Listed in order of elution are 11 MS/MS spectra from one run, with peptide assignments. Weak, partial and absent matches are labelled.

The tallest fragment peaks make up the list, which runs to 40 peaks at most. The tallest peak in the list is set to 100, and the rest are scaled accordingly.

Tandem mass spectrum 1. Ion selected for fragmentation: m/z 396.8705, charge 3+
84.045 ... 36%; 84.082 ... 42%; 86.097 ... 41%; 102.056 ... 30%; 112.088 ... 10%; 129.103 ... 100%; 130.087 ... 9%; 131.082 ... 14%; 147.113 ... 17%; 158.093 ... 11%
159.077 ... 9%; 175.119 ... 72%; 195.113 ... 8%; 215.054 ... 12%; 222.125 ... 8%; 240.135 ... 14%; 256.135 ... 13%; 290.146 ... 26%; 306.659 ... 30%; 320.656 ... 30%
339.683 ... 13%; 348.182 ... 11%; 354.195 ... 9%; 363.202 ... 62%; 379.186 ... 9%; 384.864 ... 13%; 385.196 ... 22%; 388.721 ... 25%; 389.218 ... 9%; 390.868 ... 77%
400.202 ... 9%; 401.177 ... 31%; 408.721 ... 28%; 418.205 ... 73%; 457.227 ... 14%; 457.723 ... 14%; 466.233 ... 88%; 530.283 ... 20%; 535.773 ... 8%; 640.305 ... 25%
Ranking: {"EKDREIQDR": "near certain"}
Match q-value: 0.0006
Fragment annotation: 84.05 is imm E-18, 84.08 is imm K-17, 86.10 is imm L/I, 102.06 is a1, 112.09 is imm R-17, 158.09 is y1-17, 175.12 is y1, 240.14 is b2-18, 256.14 is b4-18(2+), 290.15 is y2, 320.66 is b5-18(2+), 390.87 is p-18(3+), 401.18 is y3-17, 408.72 is y6(2+), 418.21 is y3, 457.23 is y7-18(2+), 457.72 is y7-17(2+), 466.23 is y7(2+), 530.28 is y8(2+), 640.31 is b5-18

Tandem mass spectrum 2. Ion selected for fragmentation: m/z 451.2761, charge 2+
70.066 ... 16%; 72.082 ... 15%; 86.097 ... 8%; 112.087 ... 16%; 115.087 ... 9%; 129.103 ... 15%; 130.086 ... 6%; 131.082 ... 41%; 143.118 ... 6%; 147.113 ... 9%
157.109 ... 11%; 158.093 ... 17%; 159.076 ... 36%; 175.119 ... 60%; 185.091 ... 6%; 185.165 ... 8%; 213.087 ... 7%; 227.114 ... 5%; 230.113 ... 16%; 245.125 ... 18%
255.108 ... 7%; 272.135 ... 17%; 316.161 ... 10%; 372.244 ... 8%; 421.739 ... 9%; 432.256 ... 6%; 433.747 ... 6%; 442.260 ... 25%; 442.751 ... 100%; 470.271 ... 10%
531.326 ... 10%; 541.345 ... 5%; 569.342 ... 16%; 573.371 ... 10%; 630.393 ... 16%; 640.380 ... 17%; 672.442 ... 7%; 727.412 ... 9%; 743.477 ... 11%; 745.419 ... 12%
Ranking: {"SAAVNALKK": "near certain"}
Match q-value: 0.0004
Fragment annotation: 72.08 is imm V, 86.10 is imm L/I, 129.10 is y1-18, 130.09 is y1-17, 131.08 is a2, 147.11 is y1, 159.08 is b2, 230.11 is b3, 372.24 is y7(2+), 573.37 is y5, 672.44 is y6, 743.48 is y7
Likely also present: RDVVVASR [z=2] - 175.12 is y1, 272.14 is b2, 432.26 is y4, 470.27 is b4, 531.33 is y5, 569.34 is b5, 630.39 is y6, 640.38 is b6, 727.41 is b7, 745.42 is y7

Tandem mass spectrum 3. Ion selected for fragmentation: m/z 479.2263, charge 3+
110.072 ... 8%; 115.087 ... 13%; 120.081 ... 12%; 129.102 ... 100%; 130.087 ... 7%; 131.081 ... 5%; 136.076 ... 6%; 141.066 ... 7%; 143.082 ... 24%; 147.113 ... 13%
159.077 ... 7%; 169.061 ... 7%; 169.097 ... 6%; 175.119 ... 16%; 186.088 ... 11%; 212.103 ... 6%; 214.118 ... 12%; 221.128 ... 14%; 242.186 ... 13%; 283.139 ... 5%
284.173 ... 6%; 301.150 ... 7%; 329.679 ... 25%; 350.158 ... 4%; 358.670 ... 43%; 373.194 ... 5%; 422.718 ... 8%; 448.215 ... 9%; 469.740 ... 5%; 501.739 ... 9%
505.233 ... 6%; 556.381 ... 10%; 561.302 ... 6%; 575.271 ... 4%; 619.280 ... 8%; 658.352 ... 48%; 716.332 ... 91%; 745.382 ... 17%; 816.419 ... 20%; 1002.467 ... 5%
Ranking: {"ANTFSDQM(ox)QLHK": "very likely"}
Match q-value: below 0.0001
Fragment annotation: 110.07 is imm H, 120.08 is imm F, 129.10 is y1-18, 130.09 is y1-17, 147.11 is y1, 169.06 is b2-17, 186.09 is b2, 284.17 is y2, 469.74 is y8-64(2+), 501.74 is y8(2+), 575.27 is y9(2+), 1002.47 is y8
Likely also present: AAASPLSGER [z=2] - 143.08 is b2, 175.12 is y1, 214.12 is b3, 301.15 is b4, 448.22 is y4, 561.30 is y5, 658.35 is y6, 745.38 is y7, 816.42 is y8

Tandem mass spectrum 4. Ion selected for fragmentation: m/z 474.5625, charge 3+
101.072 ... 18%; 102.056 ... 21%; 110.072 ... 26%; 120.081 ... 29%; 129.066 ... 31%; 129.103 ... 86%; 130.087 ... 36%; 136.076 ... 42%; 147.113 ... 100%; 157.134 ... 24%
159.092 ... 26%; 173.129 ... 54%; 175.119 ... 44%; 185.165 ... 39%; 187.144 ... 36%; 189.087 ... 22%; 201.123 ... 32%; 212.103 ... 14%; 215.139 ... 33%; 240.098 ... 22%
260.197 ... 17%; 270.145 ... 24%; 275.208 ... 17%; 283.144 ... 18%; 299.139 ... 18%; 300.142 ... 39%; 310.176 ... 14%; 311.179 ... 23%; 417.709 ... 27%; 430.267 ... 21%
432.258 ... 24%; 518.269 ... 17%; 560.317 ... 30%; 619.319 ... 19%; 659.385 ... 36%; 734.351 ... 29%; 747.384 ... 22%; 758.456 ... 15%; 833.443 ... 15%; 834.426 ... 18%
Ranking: {"EQEAM(ox)NWLEKK": "very likely"}
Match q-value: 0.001
Fragment annotation: 101.07 is imm Q, 102.06 is a1, 129.10 is y1-18, 130.09 is y1-17, 147.11 is y1, 159.09 is imm W, 240.10 is b2-18, 275.21 is y2, 518.27 is y8(2+)
Likely also present: TSVVQGLSR [z=2] - 175.12 is y1, 189.09 is b2, 432.26 is y4, 560.32 is y5, 659.39 is y6, 758.46 is y7

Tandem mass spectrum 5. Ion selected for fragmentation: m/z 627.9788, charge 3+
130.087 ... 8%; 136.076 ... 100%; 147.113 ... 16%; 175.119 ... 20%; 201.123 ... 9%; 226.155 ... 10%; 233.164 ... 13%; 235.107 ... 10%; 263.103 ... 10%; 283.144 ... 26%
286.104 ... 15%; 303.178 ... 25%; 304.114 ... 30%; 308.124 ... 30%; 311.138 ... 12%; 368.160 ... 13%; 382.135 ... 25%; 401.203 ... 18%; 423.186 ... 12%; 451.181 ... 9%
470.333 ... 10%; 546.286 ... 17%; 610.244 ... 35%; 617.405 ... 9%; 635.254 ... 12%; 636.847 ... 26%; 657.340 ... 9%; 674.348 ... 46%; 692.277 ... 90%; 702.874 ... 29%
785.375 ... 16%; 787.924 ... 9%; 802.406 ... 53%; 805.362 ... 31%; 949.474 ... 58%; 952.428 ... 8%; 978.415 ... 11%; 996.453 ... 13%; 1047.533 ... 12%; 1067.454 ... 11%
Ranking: {"VEHEDPKEEGDFPLIK": "very likely"}
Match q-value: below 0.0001
Fragment annotation: 130.09 is y1-17, 147.11 is y1, 201.12 is a2, 470.33 is y4, 610.24 is b5, 617.41 is y5, 636.85 is y11(2+), 1047.53 is y9

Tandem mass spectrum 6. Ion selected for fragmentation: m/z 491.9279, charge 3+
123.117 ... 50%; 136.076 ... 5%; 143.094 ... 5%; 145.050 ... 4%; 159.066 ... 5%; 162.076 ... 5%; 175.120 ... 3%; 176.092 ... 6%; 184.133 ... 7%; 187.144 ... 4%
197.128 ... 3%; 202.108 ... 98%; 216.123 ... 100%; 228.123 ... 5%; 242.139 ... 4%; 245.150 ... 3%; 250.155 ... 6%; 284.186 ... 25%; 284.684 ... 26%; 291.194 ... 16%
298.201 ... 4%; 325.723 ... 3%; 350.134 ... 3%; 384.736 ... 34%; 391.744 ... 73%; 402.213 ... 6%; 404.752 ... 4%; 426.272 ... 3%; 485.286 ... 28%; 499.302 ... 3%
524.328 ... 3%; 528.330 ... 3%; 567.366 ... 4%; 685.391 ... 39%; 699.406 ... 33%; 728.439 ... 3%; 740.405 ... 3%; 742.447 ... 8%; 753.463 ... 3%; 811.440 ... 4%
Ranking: {"LTAYDVATDHVIR": "very likely"}
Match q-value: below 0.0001
Fragment annotation: 136.08 is imm Y, 175.12 is y1, 187.14 is a2, 197.13 is b2-18, 524.33 is y4, 740.41 is y6, 811.44 is y7

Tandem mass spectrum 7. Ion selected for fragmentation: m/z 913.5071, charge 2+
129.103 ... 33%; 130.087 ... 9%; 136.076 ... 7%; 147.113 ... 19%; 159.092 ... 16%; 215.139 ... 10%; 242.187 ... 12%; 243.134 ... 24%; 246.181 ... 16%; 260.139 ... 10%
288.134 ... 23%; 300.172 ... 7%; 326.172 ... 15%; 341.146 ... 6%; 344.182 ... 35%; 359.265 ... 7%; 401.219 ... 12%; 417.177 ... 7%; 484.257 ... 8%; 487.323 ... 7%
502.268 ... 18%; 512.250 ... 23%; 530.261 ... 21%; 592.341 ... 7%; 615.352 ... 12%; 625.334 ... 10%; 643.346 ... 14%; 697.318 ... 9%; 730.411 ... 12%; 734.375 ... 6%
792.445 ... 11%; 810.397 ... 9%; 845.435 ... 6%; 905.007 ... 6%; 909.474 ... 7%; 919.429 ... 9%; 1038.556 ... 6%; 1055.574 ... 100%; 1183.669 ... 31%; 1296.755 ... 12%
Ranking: {"LETWLKPLDNEQLVK": "near certain"}
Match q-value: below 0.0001
Fragment annotation: 129.10 is y1-18, 130.09 is y1-17, 147.11 is y1, 159.09 is imm W, 215.14 is a2, 242.19 is int(LK), 243.13 is b2, 246.18 is y2, 260.14 is int(TW-28), 288.13 is int(TW), 300.17 is int(WL), 326.17 is b3-18, 344.18 is b3, 359.27 is y3, 401.22 is int(TWL), 417.18 is int(ETW), 487.32 is y4, 502.27 is a4, 512.25 is b4-18, 530.26 is b4, 592.34 is y10(2+), 615.35 is a5, 625.33 is b5-18, 643.35 is b5, 697.32 is int(PLDNEQ), 730.41 is y6, 734.38 is b12(2+), 792.45 is y13(2+), 845.44 is y7, 1038.56 is y9-17, 1055.57 is y9, 1183.67 is y10, 1296.76 is y11

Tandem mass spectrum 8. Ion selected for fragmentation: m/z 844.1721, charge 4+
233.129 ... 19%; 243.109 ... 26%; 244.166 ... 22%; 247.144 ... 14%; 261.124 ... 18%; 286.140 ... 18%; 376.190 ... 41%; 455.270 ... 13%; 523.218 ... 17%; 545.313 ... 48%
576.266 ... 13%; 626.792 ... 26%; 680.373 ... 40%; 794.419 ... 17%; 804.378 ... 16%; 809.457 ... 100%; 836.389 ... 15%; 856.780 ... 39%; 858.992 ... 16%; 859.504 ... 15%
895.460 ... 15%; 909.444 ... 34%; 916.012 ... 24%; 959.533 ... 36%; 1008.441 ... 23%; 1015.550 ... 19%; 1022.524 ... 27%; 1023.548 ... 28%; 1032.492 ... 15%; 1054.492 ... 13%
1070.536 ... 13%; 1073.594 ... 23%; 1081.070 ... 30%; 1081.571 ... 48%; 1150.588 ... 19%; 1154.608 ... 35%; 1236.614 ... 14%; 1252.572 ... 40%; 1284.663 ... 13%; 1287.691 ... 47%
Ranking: {"NQPVIAGNLFKPVDPEGC(cam)TWQIDNPGPGQPK": "toss-up"}
Fragment annotation: 243.11 is b2, 244.17 is y2, 680.37 is b7, 794.42 is b8, 909.44 is y9, 1022.52 is y10, 1150.59 is y11

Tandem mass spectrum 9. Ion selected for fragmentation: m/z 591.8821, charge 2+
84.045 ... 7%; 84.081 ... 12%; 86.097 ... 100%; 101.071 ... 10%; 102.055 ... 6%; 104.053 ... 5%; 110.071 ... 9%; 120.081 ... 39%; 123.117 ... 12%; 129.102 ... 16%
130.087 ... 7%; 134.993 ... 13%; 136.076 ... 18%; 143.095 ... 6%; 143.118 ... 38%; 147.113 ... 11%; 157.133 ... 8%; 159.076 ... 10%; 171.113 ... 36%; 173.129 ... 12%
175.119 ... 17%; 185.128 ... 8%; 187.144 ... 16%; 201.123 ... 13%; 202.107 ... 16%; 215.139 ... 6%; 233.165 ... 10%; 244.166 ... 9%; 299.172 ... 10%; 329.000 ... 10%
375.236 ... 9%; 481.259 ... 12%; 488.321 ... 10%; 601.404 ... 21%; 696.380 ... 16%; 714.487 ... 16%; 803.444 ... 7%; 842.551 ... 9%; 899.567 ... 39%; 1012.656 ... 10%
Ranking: {"VAIGQIIISIR": "near certain"}
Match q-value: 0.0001
Fragment annotation: 84.05 is imm Q-17, 86.10 is imm L/I, 101.07 is imm Q, 143.12 is a2, 157.13 is int(AI-28), 171.11 is b2, 173.13 is int(IS-28), 175.12 is y1, 185.13 is int(AI), 201.12 is int(IS), 299.17 is int(IGQ), 375.24 is y3, 488.32 is y4, 601.40 is y5, 714.49 is y6, 842.55 is y7, 899.57 is y8, 1012.66 is y9

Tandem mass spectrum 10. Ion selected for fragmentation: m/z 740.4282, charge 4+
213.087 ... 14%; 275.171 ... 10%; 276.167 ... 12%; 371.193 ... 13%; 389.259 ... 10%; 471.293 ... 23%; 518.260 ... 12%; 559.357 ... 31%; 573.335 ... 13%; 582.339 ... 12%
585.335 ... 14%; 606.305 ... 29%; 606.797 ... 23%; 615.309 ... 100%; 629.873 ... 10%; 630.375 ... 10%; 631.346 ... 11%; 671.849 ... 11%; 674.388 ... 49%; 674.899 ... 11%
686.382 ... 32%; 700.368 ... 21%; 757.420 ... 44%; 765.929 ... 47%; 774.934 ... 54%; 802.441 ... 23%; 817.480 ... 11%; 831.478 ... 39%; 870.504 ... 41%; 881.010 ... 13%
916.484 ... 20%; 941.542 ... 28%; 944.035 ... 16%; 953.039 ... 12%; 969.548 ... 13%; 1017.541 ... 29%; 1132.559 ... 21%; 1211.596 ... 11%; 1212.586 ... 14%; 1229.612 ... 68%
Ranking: {"RGLLFAPHVATLAGSGIVSGLALATNPVGAK": "very likely"}
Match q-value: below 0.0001
Fragment annotation: 275.17 is y3, 471.29 is y5, 573.34 is b11-18(2+), 582.34 is b11(2+), 585.34 is y6, 629.87 is b12-18(2+), 630.38 is b12-18(2+) 13C, 686.38 is y7, 757.42 is y8, 765.93 is b16-18(2+), 774.93 is b16(2+), 831.48 is b17(2+), 870.50 is y9, 881.01 is b18(2+), 941.54 is y10, 944.04 is b20-18(2+), 953.04 is b20(2+)

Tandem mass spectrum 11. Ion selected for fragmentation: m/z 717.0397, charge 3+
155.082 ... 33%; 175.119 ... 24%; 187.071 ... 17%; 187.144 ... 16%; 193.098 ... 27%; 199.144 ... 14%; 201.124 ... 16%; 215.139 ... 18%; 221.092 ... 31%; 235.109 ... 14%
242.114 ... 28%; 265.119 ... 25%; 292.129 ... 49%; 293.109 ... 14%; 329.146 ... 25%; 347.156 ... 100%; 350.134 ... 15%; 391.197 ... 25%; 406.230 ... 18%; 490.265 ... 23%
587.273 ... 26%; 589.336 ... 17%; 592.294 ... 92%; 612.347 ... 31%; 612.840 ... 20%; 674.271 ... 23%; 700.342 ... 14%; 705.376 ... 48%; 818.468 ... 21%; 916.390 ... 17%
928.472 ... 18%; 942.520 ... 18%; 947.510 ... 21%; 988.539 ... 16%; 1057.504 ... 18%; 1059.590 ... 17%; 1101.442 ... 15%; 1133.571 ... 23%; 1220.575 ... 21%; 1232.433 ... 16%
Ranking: {"GYAVVVVAEGAGEELLGESTAK": "near certain"}
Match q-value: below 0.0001
Fragment annotation: 187.07 is int(EG), 193.10 is a2, 199.14 is int(VV), 201.12 is y2-17, 221.09 is b2, 235.11 is int(YA), 292.13 is b3, 329.15 is int(AEGA), 391.20 is b4, 406.23 is y4, 490.27 is b5, 589.34 is b6, 592.29 is y6, 705.38 is y7, 818.47 is y8, 947.51 is y9, 1133.57 is y11

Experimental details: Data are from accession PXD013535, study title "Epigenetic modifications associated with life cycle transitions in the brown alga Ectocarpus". The biological material was derived from Ectocarpus siliculosus. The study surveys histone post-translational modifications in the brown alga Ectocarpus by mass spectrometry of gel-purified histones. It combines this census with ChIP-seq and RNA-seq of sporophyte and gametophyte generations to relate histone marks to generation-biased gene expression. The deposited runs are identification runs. Recorded for this sample: strain: Ec32; material: histones from isolated nuclei; extract: acid-extracted histones, SDS-PAGE gel band, protease digest. Digestion was done with trypsin. Instrument and fragmentation method: Q Exactive HF-X, HCD.